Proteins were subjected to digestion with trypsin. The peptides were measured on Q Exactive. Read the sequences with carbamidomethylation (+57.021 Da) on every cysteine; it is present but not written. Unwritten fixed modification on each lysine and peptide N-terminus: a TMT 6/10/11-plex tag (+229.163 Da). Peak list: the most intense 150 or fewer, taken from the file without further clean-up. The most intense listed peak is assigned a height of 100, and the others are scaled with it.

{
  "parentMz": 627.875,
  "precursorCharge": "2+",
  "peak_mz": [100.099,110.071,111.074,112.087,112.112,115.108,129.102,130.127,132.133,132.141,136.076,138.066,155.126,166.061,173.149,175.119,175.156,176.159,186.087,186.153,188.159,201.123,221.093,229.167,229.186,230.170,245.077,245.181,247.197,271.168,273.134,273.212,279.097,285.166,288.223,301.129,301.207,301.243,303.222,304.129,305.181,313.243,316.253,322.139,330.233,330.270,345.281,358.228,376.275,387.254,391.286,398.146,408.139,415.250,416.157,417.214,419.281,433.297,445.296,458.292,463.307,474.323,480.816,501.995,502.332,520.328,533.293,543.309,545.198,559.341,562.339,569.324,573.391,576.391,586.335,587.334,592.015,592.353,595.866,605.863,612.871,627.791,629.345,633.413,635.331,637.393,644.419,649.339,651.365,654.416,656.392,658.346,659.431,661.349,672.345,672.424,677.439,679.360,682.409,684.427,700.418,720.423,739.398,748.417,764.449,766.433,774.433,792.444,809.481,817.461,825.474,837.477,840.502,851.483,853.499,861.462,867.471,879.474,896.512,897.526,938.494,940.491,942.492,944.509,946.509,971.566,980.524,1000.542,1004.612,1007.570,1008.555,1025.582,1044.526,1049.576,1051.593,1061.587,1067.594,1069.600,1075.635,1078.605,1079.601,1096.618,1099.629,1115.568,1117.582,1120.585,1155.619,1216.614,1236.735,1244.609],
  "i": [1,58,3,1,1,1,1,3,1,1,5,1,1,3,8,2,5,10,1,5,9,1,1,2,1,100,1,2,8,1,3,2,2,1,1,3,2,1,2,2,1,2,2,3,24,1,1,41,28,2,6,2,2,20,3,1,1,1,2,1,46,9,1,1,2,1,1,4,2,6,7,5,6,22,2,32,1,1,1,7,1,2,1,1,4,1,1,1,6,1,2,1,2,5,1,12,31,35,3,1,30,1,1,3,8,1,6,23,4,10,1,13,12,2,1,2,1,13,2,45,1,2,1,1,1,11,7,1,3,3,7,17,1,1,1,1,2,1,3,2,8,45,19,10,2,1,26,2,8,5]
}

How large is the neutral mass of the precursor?
1253.735 Da [(m/z − 1.00728) × 2].

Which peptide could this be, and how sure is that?
QGYTISK
Assignment confidence: almost certain

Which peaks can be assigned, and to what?
136.076  immonium Y
230.170  cleaved tag
304.129  int GYT-18
322.139  int GYT
330.233  a1
358.228  b1
376.275  y1
387.254  a2
415.250  b2
445.296  y2-18
463.307  y2
576.391  y3
651.365  a4
659.431  y4-18
661.349  b4-18
677.439  y4
679.360  b4
764.449  a5
774.433  b5-18
792.444  b5
840.502  y5
851.483  a6
861.462  b6-18
879.474  b6
897.526  y6